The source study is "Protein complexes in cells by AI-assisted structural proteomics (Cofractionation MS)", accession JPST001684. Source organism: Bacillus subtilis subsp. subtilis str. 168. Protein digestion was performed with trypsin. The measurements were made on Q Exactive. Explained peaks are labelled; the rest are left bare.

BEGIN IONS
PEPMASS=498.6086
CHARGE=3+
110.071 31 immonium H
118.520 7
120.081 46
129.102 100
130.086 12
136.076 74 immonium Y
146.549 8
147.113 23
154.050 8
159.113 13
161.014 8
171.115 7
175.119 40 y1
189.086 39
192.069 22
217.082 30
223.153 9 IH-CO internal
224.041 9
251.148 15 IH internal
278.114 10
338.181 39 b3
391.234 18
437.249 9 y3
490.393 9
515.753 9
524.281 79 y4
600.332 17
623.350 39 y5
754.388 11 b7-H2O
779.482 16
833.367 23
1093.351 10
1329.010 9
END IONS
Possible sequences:
  SIHYVATVVSVYR (0.90)
Modifications: none | Share of listed intensity explained: 43% | Backbone bonds with an ion: 5 of 12 | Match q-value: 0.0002 | Species: Bacillus subtilis | Measured neutral mass: 1492.804 Da